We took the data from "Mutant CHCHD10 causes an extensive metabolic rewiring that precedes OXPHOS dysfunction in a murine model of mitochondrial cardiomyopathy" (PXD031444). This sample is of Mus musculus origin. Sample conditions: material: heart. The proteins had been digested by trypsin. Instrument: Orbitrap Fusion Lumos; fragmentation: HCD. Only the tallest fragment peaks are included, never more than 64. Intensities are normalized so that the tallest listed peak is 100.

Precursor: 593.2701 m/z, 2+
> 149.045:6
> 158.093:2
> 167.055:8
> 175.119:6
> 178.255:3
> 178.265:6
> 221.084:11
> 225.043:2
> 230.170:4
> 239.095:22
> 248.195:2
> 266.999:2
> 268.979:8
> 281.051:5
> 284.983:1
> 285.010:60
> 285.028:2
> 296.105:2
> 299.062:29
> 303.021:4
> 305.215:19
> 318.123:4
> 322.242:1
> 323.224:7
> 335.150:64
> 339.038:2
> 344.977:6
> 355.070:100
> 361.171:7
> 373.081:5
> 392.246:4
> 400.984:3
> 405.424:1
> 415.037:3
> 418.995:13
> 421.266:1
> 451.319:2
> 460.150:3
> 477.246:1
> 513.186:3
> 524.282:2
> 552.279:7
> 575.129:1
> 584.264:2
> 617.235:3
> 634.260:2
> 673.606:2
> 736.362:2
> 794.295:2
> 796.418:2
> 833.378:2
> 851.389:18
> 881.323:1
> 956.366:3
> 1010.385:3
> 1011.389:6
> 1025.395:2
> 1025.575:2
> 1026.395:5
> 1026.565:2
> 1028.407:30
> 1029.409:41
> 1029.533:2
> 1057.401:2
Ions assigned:
175.119  y1
335.150  y2
634.260  y5
794.295  y6
392.246  b1
552.279  b2
736.362  b4
851.389  b5
158.093  y1-NH3
318.123  y2-NH3
617.235  y5-NH3
833.378  b5-H2O
524.282  a2
584.264  precursor-H2O++
460.150  internal-C(+57.02)PSD
305.215  intact tag
Interpretation: (+304.21)-SC(+57.02)PSDC(+57.02)R (prob. 95%)
PTMs: a TMTpro tag on the N-terminus, carbamidomethylation on C2 and carbamidomethylation on C6
Calculated monoisotopic mass: 1184.5239 Da
Mass error: +1.5 ppm
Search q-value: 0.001
Residues the ladder does not order: P3-S4